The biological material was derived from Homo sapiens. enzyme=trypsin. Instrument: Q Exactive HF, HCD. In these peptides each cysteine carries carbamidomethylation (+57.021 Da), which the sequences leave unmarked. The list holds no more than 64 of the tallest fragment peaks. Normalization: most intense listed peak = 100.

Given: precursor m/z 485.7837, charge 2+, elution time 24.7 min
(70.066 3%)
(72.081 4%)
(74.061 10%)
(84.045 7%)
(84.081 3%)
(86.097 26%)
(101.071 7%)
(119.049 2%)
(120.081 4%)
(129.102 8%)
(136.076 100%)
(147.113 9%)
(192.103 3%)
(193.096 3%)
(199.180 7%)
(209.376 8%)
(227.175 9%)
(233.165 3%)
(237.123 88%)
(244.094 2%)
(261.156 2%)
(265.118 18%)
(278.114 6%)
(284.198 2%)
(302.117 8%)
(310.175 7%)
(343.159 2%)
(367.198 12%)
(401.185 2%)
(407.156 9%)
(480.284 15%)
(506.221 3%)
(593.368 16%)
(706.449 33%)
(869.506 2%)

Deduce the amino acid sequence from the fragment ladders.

With a charge of 2+, the precursor at m/z 485.7837 amounts to 969.553 Da as a neutral molecule.

y ions, from the C-terminus, starting at water plus a proton (19.018):
y1 147.113: +128.095 = K
y2 310.175: +163.062 = Y
y3 367.198: +57.023 = G
y4 480.284: +113.086 = L/I
y5 593.368: +113.084 = L/I
y6 706.449: +113.081 = L/I
y7 869.506: +163.057 = Y
Whole peptide (MH+) minus the last y ion: 101.05 = T

We match the spectrum to TYLLLGYK, calculated mass 969.554 Da. Note that the steps do not separate L from I.

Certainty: very strong, 99%
Peak labels: 74.061 (a1), 84.081 (imm K-NH3), 86.097 (imm L/I), 129.102 (y1-H2O), 136.076 (imm Y), 147.113 (y1), 199.180 (int. LL-CO), 227.175 (int. LL), 237.123 (a2), 265.118 (b2), 284.198 (int. LLG), 310.175 (y2), 367.198 (y3), 480.284 (y4), 593.368 (y5), 706.449 (y6), 869.506 (y7)